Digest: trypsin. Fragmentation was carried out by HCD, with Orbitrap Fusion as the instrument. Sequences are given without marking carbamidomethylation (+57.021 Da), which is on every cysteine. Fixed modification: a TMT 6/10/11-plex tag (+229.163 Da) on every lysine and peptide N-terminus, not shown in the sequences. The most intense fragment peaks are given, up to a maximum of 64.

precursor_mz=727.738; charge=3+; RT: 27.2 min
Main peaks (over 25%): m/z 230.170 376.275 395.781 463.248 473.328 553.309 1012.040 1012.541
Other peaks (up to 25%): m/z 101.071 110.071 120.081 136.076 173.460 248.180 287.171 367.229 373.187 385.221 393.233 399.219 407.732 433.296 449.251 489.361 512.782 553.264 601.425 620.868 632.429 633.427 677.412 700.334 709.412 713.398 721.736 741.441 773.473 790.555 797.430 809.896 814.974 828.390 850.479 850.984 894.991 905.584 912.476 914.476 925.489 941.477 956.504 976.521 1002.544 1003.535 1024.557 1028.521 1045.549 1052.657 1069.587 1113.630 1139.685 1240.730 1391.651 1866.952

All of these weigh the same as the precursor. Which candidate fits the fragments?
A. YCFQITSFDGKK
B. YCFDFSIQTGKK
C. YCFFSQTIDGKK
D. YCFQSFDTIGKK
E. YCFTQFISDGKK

Select A (YCFQITSFDGKK). The matched b and y ions number 18 for A, 10 for B, 11 for C, 12 for D and 11 for E.

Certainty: firm
Explained peaks: 101.071 [imm Q]; 120.081 [imm F]; 136.076 [imm Y]; 230.170 [tag ion]; 376.275 [y1]; 393.233 [b1]; 395.781 [y3 2+]; 553.264 [b2]; 620.868 [y7 2+]; 677.412 [y8 2+]; 700.334 [b3]; 721.736 [precursor-H2O 3+]; 741.441 [y9 2+]; 790.555 [y3]; 814.974 [y10 2+]; 828.390 [b4]; 894.991 [y11 2+]; 905.584 [y4]; 941.477 [b5]; 1052.657 [y5]; 1139.685 [y6]; 1240.730 [y7]; 1391.651 [b9]